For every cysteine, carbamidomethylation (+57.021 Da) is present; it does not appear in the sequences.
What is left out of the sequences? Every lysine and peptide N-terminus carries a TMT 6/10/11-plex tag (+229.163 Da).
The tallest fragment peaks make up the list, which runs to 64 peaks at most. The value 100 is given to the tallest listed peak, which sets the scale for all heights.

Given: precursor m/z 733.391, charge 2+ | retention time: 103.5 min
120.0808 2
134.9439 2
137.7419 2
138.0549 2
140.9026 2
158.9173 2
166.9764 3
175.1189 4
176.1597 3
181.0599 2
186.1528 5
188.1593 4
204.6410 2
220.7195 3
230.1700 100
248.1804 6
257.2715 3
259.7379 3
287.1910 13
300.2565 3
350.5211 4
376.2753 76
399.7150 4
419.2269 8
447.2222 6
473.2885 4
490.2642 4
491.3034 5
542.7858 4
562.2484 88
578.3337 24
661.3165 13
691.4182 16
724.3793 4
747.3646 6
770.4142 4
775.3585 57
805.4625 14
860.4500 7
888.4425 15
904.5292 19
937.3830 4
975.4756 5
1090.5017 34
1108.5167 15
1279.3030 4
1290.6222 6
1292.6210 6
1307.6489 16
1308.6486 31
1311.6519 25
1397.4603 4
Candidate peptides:
1. GCDVNLSDK - near certain
PTMs: only the fixed ones; Backbone bonds with an ion: 8 of 8; Source protein: Protein TANC1 (TANC1, Q9C0D5); Protein positions: 1135-1143; Protein's organism: Homo sapiens; Neutral mass: 1464.767 Da; Order not shown by the fragments: none
Peak assignments:
  230.1700 cleaved tag
  287.1910 b1
  376.2753 y1
  419.2269 a2
  447.2222 b2
  473.2885 y2-H2O
  491.3034 y2
  562.2484 b3
  578.3337 y3
  661.3165 b4
  691.4182 y4
  724.3793 precursor-H2O++
  747.3646 a5
  775.3585 b5
  805.4625 y5
  860.4500 a6
  888.4425 b6
  904.5292 y6
  975.4756 b7
  1090.5017 b8

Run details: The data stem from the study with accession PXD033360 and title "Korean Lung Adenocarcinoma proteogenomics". The sample under study is from Homo sapiens. Proteins were cut into peptides with trypsin. Instrument: Q Exactive (fragmentation by HCD).